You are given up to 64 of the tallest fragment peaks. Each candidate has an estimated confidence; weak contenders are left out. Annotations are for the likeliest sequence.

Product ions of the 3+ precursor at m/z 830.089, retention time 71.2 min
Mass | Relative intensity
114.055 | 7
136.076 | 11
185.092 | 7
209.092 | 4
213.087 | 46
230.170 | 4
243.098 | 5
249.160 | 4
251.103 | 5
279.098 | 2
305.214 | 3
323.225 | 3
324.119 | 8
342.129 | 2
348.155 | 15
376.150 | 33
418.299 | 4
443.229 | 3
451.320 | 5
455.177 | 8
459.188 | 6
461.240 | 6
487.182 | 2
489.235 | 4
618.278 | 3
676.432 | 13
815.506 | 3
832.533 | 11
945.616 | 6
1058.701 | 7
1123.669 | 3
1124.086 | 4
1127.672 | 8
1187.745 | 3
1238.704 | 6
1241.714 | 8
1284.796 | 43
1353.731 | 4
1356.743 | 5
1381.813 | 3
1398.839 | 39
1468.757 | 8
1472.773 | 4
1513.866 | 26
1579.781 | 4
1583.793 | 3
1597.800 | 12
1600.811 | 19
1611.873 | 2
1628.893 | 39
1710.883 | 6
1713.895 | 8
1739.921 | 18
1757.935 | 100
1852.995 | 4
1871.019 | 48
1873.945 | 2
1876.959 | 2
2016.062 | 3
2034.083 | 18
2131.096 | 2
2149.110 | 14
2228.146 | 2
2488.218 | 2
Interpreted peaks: {"b1+": 114.055, "immonium Y": 136.076, "int PD-CO": 185.092, "int PD": 213.087, "b2+": 243.098, "int DY-CO": 251.103, "int DY": 279.098, "whole tag": 305.214, "int EPD-H2O": 324.119, "int EPD": 342.129, "int PDY": 376.150, "y1+": 451.320, "b4+": 455.177, "int PDYI": 489.235, "int PDYIE": 618.278, "y3+": 676.432, "y4-NH3+": 815.506, "y4+": 832.533, "y5+": 945.616, "y6+": 1058.701, "y7+": 1187.745, "y8+": 1284.796, "y9-NH3+": 1381.813, "y9+": 1398.839, "y10+": 1513.866, "y11-NH3+": 1611.873, "y11+": 1628.893, "y12-H2O+": 1739.921, "y12+": 1757.935, "y13-H2O+": 1852.995, "y13+": 1871.019, "y14-H2O+": 2016.062, "y14+": 2034.083, "y15-H2O+": 2131.096, "y15+": 2149.110, "y16-H2O+": 2228.146}
Possible sequences:
1. [Acetyl]-AEPDYIEDDNPELIRPQK[TMTpro] 0.99
Modifications: acetylation on the N-terminus and a TMTpro tag on K18; Molecular formula: C103[13C]7H171N25[15N]2O38; Monoisotopic mass: 2487.2454 Da; Bond coverage: 16 of 17; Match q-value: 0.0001; Residues whose order the peaks leave open: P16-Q17

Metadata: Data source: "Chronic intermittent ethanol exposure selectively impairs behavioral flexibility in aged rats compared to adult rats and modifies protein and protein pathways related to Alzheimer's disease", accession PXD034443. Taxon: Rattus norvegicus. Sample conditions: material: hippocampus; time: aged (70 weeks old at start); tmt mix: ethanol gavage and water gavage rats; fraction: 3. Proteolysis was carried out with trypsin. Source instrument: Q Exactive HF.